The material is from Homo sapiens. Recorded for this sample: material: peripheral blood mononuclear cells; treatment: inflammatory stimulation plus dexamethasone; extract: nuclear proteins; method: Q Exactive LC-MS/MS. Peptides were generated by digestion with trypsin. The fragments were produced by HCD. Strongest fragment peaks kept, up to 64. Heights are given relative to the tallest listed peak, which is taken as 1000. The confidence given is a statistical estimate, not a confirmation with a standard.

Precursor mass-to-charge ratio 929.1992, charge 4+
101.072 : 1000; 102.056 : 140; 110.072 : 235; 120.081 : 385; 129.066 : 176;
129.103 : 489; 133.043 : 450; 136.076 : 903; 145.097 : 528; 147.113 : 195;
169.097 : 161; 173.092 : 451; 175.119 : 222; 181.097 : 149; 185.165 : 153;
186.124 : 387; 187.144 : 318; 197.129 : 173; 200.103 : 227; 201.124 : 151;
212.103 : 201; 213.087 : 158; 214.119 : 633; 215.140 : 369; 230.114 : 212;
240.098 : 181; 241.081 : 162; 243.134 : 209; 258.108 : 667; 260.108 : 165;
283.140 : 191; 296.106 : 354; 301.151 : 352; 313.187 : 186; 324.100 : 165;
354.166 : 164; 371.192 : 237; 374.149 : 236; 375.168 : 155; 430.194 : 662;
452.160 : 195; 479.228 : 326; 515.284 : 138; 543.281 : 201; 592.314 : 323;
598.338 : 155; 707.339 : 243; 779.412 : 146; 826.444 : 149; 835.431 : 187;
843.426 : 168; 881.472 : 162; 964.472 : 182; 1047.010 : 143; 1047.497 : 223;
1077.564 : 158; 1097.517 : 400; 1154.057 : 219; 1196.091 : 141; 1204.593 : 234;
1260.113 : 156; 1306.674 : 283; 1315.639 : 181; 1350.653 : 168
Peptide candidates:
1. TAQEIVNVC(+57.02)YQTLTEYDEHLTQLEKDIC(+57.02)TAK (confident)
Modified residues: carbamidomethylation on C9 and carbamidomethylation on C28; Elemental formula: C159H253N41O57S2; Mass error: +2.1 ppm; Protein: Transcription initiation factor TFIID subunit 1 (TAF1, P21675); Location: 1613-1643; Neutral mass: 3712.768 Da; Order not fixed by the main ion series: T1-A2, V6-Q11, E15-D17, E18-L20, T21-Q22, C28-A30
Peak labels:
ion	m/z
immonium Q	101.072
immonium E	102.056
immonium H	110.072
y(1)-H2O	129.103
immonium C(cam)	133.043
immonium Y	136.076
a(2)	145.097
y(1)	147.113
b(2)	173.092
internal-VN-CO	186.124
internal-TL-CO	187.144
internal-TL-H2O	197.129
internal-AQ	200.103
y(2)-NH3	201.124
internal-QT-H2O	212.103
internal-VN	214.119
internal-TL	215.140
internal-QT	230.114
internal-QE-H2O	240.098
internal-EI	243.134
internal-QE	258.108
internal-VC(+57.02)	260.108
b(3)-H2O	283.140
internal-C(+57.02)Y-CO	296.106
b(3)	301.151
internal-VNV	313.187
internal-C(+57.02)Y	324.100
internal-QEI	371.192
internal-NVC(+57.02)	374.149
internal-IC(+57.02)T	375.168
b(4)	430.194
internal-C(+57.02)YQ	452.160
y(4)	479.228
a(5)	515.284
b(5)	543.281
y(5)	592.314
y(6)	707.339
y(7)	835.431
y(14)²⁺	843.426
y(8)	964.472
y(17)²⁺	1047.010
y(9)	1077.564
y(18)²⁺	1097.517
y(19)²⁺	1154.057
y(20)-NH3²⁺	1196.091
y(20)²⁺	1204.593
y(21)-NH3²⁺	1260.113
y(11)	1306.674